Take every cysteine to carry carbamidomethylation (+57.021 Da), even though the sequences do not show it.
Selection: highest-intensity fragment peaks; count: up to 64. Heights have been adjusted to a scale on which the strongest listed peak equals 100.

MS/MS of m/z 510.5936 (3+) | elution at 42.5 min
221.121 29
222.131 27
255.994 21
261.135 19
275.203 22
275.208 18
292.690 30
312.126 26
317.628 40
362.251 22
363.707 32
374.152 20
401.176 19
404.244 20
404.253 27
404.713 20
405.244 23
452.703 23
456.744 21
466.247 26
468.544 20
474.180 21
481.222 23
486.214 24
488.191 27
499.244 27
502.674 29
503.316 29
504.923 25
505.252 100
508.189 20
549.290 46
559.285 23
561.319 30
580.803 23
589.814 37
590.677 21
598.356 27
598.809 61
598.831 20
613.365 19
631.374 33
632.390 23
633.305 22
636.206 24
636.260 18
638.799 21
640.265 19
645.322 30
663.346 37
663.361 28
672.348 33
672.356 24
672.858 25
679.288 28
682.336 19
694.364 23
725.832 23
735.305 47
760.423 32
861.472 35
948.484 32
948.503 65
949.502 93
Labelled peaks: 275.21 = y2, 404.25 = y3, 466.25 = y8-NH3++, 503.32 = y4, 504.92 = prec-NH3+++, 589.81 = y10-H2O++, 598.81 = y10++, 613.37 = y5-H2O, 631.37 = y5, 663.35 = y11-H2O++, 672.35 = y11++, 760.42 = y6, 861.47 = y7, 948.50 = y8
Match: WFTFSTEQVEKK 99%
Formula: C72H104N16O21; Theoretical neutral mass: 1528.7562 Da; Precursor error: +1.8 ppm; Bond coverage: 9 of 11; Protein: Potassium-transporting ATPase ATP-binding subunit (NEF87_001576, A0ABY6HPD0); Protein positions: 14-25; Observed mass: 1528.759 Da

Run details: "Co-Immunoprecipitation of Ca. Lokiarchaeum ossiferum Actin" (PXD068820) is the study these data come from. Sample organism: Candidatus Lokiarchaeum ossiferum. Sample conditions: material: formaldehyde-crosslinked cell lysate; treatment: anti-Lokiactin antibody pull-down; extract: immunoprecipitation, on-bead digest. The enzyme used for digestion was trypsin. These spectra were measured on timsTOF HT.